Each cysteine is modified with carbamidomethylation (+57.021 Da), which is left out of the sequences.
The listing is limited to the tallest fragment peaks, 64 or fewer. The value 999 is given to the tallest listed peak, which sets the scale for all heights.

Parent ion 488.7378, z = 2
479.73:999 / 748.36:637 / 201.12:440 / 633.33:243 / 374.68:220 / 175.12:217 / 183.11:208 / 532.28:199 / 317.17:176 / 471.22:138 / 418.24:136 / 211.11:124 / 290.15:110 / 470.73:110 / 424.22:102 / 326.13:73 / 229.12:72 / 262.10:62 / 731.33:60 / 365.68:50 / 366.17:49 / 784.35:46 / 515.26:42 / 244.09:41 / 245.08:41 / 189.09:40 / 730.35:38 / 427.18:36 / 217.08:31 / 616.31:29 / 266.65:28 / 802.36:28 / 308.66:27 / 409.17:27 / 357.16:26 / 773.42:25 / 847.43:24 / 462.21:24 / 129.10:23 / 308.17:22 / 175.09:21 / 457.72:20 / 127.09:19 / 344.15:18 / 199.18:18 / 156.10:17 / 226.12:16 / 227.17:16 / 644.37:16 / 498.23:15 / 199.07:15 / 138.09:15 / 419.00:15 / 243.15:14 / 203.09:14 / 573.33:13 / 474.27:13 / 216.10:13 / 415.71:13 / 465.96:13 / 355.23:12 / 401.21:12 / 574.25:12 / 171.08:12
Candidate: EVDTNKDR
Probability: 0.99
Runners-up: none
Elemental formula: C38H65N13O17
Calculated monoisotopic mass: 975.4621 Da
Matched intensity: 81%
Source protein: Nucleobindin-2 (NUCB2, P80303)
Labelled peaks:
175.12,y1 +R
290.15,y2 +D
418.24,y3 +K
532.28,y4 +N
266.65,y4++
633.33,y5 +T
317.17,y5++
748.36,y6 +D
374.68,y6++
847.43,y7 +V
424.22,y7++
229.12,b2 +EV
344.15,b3 +D
802.36,b7
401.21,y3-NH3
515.26,y4-NH3
308.17,y5-H2O++
308.66,y5-NH3++
730.35,y6-H2O
731.33,y6-NH3
365.68,y6-H2O++
366.17,y6-NH3++
211.11,b2-H2O
326.13,b3-H2O
427.18,b4-H2O
784.35,b7-H2O
201.12,a2
479.73,parent-H2O++
189.09,int(DT-CO)
199.07,int(DT-H2O)
216.10,int(TN)
217.08,int(DT)
243.15,int(NK)

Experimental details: The sample analysed here came from Homo sapiens. Precursors were fragmented using HCD.